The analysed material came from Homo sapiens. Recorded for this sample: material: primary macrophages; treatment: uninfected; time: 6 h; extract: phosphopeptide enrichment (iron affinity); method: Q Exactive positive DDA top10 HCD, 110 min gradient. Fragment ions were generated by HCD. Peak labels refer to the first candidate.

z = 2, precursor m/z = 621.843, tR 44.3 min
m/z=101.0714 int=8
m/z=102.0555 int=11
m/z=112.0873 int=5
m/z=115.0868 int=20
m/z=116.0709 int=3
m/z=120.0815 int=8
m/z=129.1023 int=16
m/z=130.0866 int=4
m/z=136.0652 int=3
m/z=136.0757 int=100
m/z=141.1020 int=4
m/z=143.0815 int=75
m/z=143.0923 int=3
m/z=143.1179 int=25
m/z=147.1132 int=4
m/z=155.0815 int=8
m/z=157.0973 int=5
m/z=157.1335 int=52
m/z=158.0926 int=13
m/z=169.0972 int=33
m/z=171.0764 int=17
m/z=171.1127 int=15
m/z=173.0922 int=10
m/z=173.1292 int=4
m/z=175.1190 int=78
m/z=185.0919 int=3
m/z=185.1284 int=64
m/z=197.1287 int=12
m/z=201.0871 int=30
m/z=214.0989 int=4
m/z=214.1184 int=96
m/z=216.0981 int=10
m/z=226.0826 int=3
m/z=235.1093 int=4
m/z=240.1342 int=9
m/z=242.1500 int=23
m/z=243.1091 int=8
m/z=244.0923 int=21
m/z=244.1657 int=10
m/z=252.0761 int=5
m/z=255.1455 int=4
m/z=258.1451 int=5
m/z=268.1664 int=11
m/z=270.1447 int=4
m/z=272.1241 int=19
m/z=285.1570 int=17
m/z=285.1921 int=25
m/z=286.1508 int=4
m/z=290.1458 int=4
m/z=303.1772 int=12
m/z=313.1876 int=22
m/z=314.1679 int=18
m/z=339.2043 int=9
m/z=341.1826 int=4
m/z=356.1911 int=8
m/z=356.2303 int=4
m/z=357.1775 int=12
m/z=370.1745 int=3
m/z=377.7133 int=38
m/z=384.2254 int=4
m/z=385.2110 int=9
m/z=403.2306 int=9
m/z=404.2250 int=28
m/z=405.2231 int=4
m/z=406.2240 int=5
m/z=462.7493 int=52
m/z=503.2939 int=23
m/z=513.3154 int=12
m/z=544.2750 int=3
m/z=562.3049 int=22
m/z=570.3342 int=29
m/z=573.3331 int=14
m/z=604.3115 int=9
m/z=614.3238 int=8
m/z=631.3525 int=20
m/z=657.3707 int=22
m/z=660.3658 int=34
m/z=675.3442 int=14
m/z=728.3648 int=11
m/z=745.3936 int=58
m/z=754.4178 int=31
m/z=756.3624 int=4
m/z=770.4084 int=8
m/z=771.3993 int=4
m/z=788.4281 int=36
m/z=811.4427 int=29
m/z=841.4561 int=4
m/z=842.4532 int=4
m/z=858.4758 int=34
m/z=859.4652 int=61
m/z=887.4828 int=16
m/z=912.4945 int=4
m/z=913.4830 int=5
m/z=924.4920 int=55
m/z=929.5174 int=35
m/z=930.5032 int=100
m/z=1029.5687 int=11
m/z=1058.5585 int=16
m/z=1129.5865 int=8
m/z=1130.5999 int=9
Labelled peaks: 175.1190 -> y1 +R, 303.1772 -> y2 +Q, 404.2250 -> y3 +T, 503.2939 -> y4 +V, 631.3525 -> y5 +Q, 745.3936 -> y6 +N, 858.4758 -> y7 +L, 929.5174 -> y8 +A, 1058.5585 -> y9 +E, 1129.5865 -> y10 +A, 185.1284 -> b2 +LA, 314.1679 -> b3 +E, 385.2110 -> b4 +A, 158.0926 -> y1-17, 286.1508 -> y2-17, 614.3238 -> y5-17, 728.3648 -> y6-17, 841.4561 -> y7-17, 912.4945 -> y8-17, 157.1335 -> a2, 272.1241 -> internal-AEA, 356.1911 -> internal-LNQ, 101.0714 -> immonium Q, 102.0555 -> immonium E, 112.0873 -> immonium R-17, 842.4532 -> y7-17 iso1, 1130.5999 -> y10 iso1
Candidate: LAEALNQVTQR
Chance of being right: 0.99
Modifications: none
Monoisotopic mass: 1241.6728 Da
Bond coverage: 10 of 10
Protein: Protein kinase C delta type (PRKCD, Q05655)
Position in protein: 287-297
Likely co-fragmented peptide: AAAVAAQSGILDR (2+, m/z 621.84): 143.0815 -> b2, 214.1184 -> b3, 290.1458 -> y2, 313.1876 -> b4, 384.2254 -> b5, 403.2306 -> y3, 573.3331 -> y5, 660.3658 -> y6, 788.4281 -> y7, 859.4652 -> y8, 930.5032 -> y9, 1029.5687 -> y10